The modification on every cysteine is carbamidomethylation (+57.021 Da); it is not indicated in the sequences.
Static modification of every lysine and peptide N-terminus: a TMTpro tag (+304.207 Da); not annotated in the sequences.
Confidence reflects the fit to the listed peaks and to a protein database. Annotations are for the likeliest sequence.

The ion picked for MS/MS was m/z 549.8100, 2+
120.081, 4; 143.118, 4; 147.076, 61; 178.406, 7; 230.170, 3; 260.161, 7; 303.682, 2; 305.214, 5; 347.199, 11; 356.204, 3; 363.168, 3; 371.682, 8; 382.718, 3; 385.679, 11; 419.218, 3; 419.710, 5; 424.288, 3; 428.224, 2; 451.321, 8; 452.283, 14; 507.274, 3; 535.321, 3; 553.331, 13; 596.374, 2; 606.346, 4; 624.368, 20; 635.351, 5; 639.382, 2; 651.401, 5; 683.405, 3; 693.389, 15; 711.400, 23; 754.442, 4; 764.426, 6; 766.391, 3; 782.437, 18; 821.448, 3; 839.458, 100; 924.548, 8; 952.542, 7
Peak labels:
y1 147.076
y2 260.161
b1 452.283
b2 553.331
b3 624.368
b4 711.400
b5 782.437
b6 839.458
b7 952.542
b2-H2O 535.321
b4-H2O 693.389
b5-H2O 764.426
b6-H2O 821.448
a1 424.288
a3 596.374
a4 683.405
a5 754.442
a7 924.548
immonium F 120.081
tag ion 305.214
Possible identities:
1) FTASAGIQ (very high, 99%)
PTMs: only the fixed ones | Elemental formula: C43[13C]7H80N10[15N]2O15 | Theoretical neutral mass: 1097.6042 Da | Mass error: +1.2 ppm | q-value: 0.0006 | From protein: Alpha-enolase (ENO1, P06733) | Taxon: Homo sapiens

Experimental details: Species sampled: Homo sapiens. The digestion used trypsin. Run on Orbitrap Fusion Lumos, fragmented with HCD.